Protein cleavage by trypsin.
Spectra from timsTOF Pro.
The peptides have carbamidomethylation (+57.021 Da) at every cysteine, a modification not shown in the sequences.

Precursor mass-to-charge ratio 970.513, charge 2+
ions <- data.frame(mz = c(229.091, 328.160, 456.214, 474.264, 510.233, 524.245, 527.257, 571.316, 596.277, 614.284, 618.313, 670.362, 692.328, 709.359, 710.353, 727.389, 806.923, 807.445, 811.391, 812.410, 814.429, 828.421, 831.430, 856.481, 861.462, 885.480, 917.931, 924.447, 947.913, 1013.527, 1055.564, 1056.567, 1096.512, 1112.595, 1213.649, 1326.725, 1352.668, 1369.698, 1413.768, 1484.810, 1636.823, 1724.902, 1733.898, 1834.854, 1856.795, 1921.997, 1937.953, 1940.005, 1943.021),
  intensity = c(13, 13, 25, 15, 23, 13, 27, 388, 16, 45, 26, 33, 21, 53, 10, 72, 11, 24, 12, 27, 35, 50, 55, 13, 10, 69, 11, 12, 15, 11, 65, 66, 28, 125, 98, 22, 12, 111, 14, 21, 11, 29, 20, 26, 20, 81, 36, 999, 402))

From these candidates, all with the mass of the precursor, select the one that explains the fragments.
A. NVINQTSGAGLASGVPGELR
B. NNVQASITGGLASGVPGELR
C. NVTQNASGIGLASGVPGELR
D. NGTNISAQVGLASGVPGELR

Answer: B
For the b and y ions, the match counts are 7 for A, 19 for B, 6 for C and 6 for D.

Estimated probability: 99%
Peak annotations:
  229.091 b2
  328.160 b3
  456.214 b4
  474.264 y4
  510.233 b5-NH3
  527.257 b5
  571.316 y5
  596.277 b6-H2O
  614.284 b6
  709.359 b7-H2O
  710.353 b7-NH3
  806.923 y17++
  811.391 b8-NH3
  814.429 y8
  828.421 b8
  856.481 y18++
  885.480 y9
  924.447 b10-H2O
  1055.564 b11
  1056.567 b11 M+1
  1112.595 y12
  1213.649 y13
  1326.725 y14
  1352.668 b15-NH3
  1369.698 b15
  1413.768 y15
  1484.810 y16
  1940.005 precursor